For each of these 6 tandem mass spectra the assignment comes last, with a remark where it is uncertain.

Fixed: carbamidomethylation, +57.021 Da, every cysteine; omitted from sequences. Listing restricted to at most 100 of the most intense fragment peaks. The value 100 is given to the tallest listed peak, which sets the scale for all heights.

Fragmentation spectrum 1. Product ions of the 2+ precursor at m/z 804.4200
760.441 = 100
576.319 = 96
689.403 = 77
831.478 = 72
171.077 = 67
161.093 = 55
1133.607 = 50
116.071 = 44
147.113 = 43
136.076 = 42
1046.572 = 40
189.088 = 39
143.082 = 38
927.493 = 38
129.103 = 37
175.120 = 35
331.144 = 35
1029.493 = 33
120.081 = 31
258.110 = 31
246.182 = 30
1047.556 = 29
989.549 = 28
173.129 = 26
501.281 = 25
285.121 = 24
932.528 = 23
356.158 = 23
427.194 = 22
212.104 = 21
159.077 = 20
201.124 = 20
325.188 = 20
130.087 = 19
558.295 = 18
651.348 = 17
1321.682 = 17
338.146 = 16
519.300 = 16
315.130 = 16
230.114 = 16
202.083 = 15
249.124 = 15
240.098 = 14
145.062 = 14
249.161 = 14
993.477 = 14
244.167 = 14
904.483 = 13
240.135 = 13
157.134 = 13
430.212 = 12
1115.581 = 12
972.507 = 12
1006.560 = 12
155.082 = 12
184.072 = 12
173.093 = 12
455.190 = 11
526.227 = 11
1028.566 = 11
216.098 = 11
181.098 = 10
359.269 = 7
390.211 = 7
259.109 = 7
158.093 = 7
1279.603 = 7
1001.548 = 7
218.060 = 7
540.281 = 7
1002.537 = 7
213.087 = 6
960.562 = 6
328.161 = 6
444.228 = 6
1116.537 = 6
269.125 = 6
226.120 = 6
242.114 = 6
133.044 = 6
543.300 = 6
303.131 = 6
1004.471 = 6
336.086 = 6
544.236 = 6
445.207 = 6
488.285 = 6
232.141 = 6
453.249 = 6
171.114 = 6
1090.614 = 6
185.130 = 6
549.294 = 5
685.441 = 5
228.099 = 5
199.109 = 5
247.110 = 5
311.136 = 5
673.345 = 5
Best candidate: (+43.01)-SRSTSGGTAALGCLVK
Est. probability: 90%
Species: Homo sapiens; Neutral mass: 1606.825 Da; Residues the ladder does not order: S1-R2, S3-T4
Annotation: y1 147.11; y2 246.18; y3 359.27; y4 519.30; y5 576.32; y6 689.40; y7 760.44; y8 831.48; y9 932.53; y10 989.55; y11 1046.57; y12 1133.61; y14 1321.68; y1-H2O 129.10; y1-NH3 130.09; y11-H2O 1028.57; y12-H2O 1115.58; y12-H2O++ 558.30; internal SGG-H2O 184.07; internal SGG 202.08; internal GTA-H2O 212.10; internal GGT 216.10; internal GTA 230.11; internal TSGG 303.13; internal LGC 331.14; internal GCLV 430.21; internal LGCL 444.23; imm. C(cam) 133.04

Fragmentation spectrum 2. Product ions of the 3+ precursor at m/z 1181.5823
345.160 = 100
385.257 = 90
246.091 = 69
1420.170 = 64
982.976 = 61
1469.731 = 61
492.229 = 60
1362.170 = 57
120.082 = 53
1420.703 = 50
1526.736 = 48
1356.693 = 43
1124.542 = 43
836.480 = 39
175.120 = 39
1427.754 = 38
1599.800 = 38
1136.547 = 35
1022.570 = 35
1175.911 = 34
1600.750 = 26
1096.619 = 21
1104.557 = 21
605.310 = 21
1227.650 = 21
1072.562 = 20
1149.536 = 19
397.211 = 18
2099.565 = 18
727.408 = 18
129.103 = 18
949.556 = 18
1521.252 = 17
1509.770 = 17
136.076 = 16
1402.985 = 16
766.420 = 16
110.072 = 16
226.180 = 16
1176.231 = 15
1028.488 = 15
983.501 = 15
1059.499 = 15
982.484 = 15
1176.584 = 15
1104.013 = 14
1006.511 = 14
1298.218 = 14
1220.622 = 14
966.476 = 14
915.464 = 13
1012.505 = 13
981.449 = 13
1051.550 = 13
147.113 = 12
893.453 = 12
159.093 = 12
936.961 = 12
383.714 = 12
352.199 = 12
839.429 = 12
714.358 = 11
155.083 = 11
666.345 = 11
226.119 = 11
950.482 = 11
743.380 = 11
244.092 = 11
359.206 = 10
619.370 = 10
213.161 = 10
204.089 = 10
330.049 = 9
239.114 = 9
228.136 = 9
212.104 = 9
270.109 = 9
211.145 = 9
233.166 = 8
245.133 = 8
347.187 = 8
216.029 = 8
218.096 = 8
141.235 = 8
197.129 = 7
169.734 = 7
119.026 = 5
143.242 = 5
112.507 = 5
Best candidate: NMVFIVDPAHETTAELMNTAEMFLSNHIPLR selected as M+1
Est. probability: 75%
Not ruled out: NMVFIVDPAHETTAELMN(+0.98)TAEMFLSNHIPLR, 15%
Species: Homo sapiens; Neutral mass: 3541.725 Da (M+1 peak)
Annotation, taking the likeliest candidate: y1 175.12; y3 385.26; y7 836.48; y8 949.56; y9 1096.62; y10 1227.65; y11 1356.69; y12 1427.75; y24++ 1362.17; b2 246.09; b3 345.16; b4 492.23; b5 605.31; b10 1124.54; b14 1526.74; y20-NH3++ 1136.55; b21-NH3++ 1149.54; a2 218.10; internal IP 211.15; internal IV 213.16; internal LM 245.13; imm. H 110.07; imm. F 120.08

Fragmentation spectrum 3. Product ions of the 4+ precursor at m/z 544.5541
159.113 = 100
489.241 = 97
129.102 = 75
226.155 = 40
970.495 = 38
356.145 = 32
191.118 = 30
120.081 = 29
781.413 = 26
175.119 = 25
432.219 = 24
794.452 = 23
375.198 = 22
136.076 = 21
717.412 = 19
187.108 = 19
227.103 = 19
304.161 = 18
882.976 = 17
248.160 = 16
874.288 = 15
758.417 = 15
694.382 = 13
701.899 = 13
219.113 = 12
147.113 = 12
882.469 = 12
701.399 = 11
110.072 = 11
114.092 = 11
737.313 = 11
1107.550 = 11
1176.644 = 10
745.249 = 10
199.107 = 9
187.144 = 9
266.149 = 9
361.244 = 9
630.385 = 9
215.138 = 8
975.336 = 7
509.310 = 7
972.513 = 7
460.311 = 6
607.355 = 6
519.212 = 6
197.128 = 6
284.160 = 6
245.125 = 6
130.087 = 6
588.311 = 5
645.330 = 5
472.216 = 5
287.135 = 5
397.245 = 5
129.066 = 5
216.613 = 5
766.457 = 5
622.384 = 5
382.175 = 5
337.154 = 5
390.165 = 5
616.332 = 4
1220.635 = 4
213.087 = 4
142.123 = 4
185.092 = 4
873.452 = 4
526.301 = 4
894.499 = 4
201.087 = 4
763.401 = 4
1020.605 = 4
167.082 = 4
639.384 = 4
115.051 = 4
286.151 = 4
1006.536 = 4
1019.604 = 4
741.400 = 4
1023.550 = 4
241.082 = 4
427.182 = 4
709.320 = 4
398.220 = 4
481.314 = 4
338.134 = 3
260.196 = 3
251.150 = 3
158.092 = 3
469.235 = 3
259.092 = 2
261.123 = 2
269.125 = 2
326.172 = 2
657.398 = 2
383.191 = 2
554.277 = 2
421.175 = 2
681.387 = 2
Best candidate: SVPKPSVLFLHPDLGVGGAER
Est. probability: 99%
Species: Homo sapiens; Neutral mass: 2174.187 Da; Residues the ladder does not order: S1-V2, S6-F9
Annotation: y1 175.12; y2 304.16; y3 375.20; y4 432.22; y4++ 216.61; y5 489.24; y5++ 245.13; y6 588.31; y7 645.33; y8 758.42; y9 873.45; y10 970.50; y11 1107.55; y11++ 554.28; y12 1220.64; y17++ 882.47; b2 187.11; b3 284.16; b5 509.31; b15++ 794.45; y1-NH3 158.09; y2-H2O 286.15; y2-NH3 287.14; y5-NH3 472.22; b3-H2O 266.15; a2 159.11; a5 481.31; internal GG 115.05; internal GA 129.07; internal PS-H2O 167.08; internal PS 185.09; internal VP 197.13; internal AE 201.09; internal PD 213.09; internal PK 226.16; internal LH 251.15; internal PDL 326.17; internal PDLG 383.19; internal PSVL 397.25; internal FLH 398.22; internal PSVLFL 657.40; imm. H 110.07; imm. F 120.08; y17++ M+1 882.98

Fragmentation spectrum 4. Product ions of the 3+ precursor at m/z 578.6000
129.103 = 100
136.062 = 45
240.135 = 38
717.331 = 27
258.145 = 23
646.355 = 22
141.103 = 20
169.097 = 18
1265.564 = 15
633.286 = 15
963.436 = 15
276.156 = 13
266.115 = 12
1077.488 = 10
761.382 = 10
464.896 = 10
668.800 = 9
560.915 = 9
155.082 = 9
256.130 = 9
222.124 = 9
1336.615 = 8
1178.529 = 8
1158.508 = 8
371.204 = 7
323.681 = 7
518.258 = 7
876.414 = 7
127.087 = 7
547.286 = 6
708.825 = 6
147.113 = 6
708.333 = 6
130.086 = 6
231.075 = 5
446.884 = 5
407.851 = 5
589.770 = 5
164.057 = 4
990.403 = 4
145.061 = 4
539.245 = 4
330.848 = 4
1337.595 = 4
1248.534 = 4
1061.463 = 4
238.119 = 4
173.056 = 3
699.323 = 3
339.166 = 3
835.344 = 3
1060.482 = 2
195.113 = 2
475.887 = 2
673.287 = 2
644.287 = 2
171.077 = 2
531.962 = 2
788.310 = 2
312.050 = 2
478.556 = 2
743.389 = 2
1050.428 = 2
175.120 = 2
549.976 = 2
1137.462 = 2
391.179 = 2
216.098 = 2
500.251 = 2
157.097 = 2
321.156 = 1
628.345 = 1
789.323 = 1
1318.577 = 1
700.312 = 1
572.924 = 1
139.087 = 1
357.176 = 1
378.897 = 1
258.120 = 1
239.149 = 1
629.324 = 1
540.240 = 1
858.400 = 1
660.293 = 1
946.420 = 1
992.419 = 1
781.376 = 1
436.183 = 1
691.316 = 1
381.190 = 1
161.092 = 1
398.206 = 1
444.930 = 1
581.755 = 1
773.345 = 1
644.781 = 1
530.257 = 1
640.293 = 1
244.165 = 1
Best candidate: (+43.01)-EKPASTNSDDVRDEK
Est. probability: 90%
Species: Homo sapiens; Neutral mass: 1732.778 Da; Residues the ladder does not order: none
Annotation: y1 147.11; y2 276.16; y3 391.18; y4 547.29; y5 646.36; y5++ 323.68; y6 761.38; y6++ 381.19; y7 876.41; y8 963.44; y9 1077.49; y9++ 539.25; y10 1178.53; y10++ 589.77; y11 1265.56; y11++ 633.29; y12 1336.62; y12++ 668.80; y13++ 717.33; y13+++ 478.56; y14++ 781.38; b1 173.06; b3 398.21; b8 858.40; y1-H2O 129.10; y1-NH3 130.09; y2-H2O 258.15; y4-NH3 530.26; y5-H2O 628.35; y5-NH3 629.32; y8-NH3 946.42; y11-NH3 1248.53; y12-H2O 1318.58; y12-NH3++ 660.29; y13-H2O++ 708.33; y13-NH3++ 708.83; b6-NH3 640.29; a1 145.06; parent-NH3+++ 572.92; internal PAS-H2O 238.12; internal PAS 256.13; internal PAST 357.18; internal DVR 371.20; internal VRDE 500.25

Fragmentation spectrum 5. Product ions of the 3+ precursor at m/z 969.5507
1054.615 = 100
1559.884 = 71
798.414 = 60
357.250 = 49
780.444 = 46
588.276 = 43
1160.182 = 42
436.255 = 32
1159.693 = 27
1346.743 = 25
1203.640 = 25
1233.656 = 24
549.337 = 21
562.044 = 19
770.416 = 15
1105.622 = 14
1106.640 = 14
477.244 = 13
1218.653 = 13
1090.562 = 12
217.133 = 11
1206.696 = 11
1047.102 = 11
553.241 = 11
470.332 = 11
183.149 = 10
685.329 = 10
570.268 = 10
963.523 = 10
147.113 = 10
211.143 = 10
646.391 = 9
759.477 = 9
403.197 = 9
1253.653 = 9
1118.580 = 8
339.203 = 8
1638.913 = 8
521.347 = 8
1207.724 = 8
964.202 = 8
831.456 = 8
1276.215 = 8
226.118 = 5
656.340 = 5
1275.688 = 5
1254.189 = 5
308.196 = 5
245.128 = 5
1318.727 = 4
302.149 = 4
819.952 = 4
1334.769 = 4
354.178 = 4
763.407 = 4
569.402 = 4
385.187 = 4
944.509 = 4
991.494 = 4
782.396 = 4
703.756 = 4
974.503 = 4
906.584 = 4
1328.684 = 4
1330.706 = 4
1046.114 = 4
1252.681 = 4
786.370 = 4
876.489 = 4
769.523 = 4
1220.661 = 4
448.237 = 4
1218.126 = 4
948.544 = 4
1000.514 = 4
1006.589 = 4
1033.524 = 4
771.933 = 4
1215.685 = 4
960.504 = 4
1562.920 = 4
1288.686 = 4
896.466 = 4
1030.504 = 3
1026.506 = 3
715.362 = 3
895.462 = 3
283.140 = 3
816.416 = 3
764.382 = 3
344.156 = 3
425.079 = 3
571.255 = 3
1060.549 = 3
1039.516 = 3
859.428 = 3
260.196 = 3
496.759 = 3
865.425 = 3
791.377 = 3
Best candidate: PFGTGQPLPPLQIPQQTAQHSIVLPLK selected as M+1
Est. probability: 90%
Species: Homo sapiens; Neutral mass: 2905.630 Da (M+1 peak); Residues the ladder does not order: P1-F2, G5-Q6, P10-Q12, P14-Q15, Q16-Q19, S21-I22
Annotation: y1 147.11; y2 260.20; y3 357.25; y4 470.33; y5 569.40; y7 769.52; y8 906.58; y12 1334.77; y14 1559.88; y14++ 780.44; y19++ 1054.62; y21++ 1159.69; b2 245.13; b3 302.15; b4 403.20; b6 588.28; b7 685.33; b8 798.41; b9 895.46; b12 1233.66; b13 1346.74; b23++ 1218.65; y14-NH3++ 771.93; y17-H2O++ 948.54; b4-H2O 385.19; b6-H2O 570.27; b6-NH3 571.26; b10-H2O 974.50; b20-NH3++ 1060.55; a2 217.13; a8 770.42; internal PL-CO 183.15; internal PL 211.14; internal QP 226.12; internal GQP 283.14; internal PLP 308.20; internal QPL 339.20; internal GTGQ 344.16; internal PQQ 354.18; internal QPLP 436.26; internal PPLQI 549.34; internal PLPPLQ 646.39; b9 M+1 896.47

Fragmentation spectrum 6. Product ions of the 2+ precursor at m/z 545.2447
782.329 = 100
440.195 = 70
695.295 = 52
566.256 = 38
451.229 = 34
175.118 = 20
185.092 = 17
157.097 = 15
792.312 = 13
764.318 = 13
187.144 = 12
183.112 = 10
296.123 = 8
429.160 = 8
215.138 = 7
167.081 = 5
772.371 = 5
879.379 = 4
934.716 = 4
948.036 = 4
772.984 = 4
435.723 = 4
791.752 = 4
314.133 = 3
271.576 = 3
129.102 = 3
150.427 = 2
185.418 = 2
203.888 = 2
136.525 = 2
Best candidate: (-17.03)-QVPSEDFER
Est. probability: 99%
Species: Homo sapiens; Neutral mass: 1088.475 Da; Residues the ladder does not order: Q1-V2, F7-E8
Annotation: y1 175.12; y3 451.23; y4 566.26; y5 695.30; y6 782.33; y7 879.38; y7++ 440.20; y6-H2O 764.32; a2 183.11; internal PS-CO 157.10; internal PS-H2O 167.08; internal PS 185.09; internal PSE-H2O 296.12; internal PSE 314.13; internal PSED 429.16

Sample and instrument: Source species: Homo sapiens. Fragment ions were generated by HCD.